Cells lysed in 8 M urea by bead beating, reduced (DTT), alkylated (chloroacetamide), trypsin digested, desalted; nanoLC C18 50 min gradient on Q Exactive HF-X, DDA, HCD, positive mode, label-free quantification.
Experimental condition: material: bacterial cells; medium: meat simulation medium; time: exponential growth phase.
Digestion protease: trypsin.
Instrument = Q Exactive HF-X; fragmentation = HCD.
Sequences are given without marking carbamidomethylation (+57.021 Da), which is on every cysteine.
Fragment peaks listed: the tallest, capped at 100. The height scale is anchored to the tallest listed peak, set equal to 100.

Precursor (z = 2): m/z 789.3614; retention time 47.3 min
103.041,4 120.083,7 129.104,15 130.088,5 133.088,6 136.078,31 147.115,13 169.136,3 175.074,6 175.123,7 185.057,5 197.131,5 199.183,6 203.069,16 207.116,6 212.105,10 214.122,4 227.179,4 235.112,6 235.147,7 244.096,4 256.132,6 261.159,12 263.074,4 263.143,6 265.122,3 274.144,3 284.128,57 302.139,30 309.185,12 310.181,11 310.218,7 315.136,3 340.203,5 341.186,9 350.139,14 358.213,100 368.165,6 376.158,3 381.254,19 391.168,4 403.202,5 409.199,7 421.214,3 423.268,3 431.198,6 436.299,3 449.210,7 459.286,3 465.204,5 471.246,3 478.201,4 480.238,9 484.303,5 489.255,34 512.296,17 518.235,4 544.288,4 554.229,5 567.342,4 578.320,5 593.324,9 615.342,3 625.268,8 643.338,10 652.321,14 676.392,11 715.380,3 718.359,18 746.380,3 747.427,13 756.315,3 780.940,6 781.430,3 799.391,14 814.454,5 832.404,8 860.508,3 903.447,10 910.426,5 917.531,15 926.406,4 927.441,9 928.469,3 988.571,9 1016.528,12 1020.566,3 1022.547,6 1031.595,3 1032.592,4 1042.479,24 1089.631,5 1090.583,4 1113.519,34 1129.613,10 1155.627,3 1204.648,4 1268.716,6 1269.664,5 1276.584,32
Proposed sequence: DSVYADQFYMPNK - 99%
Precursor mass error: +13.6 ppm
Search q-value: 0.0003
Annotated peaks:
| m/z | ion |
|---|---|
| 120.08 | imm. F |
| 129.10 | y1-H2O |
| 130.09 | y1-NH3 |
| 136.08 | imm. Y |
| 147.12 | y1 |
| 175.07 | a2 |
| 185.06 | b2-H2O |
| 203.07 | b2 |
| 207.12 | internal YA-CO |
| 212.11 | internal PN |
| 235.11 | internal YA |
| 235.15 | internal VY-CO |
| 244.10 | internal DQ |
| 261.16 | y2 |
| 263.14 | internal VY |
| 274.14 | a3 |
| 284.13 | b3-H2O |
| 302.14 | b3 |
| 315.14 | internal ADQ |
| 340.20 | y3-H2O |
| 341.19 | y3-NH3 |
| 350.14 | internal YAD |
| 358.21 | y3 |
| 391.17 | internal DQF |
| 421.21 | internal SVYA |
| 449.21 | internal VYAD |
| 465.20 | b4 |
| 471.25 | y4-H2O |
| 478.20 | internal YADQ |
| 489.26 | y4 |
| 518.24 | b5-H2O |
| 554.23 | internal DQFY |
| 652.32 | y5 |
| 799.39 | y6 |
| 910.43 | y7-NH3 |
| 926.41 | b8 |
| 1042.48 | y8 |
| 1113.52 | y9 |
| 1276.58 | y10 |
Probable co-eluting peptide: RDVSASVVLNNLYK, charge 2, m/z 789.45; its peaks: y2 310.18, y3 423.27, b7 715.38, b8 814.45, b11 1155.63, b12 1268.72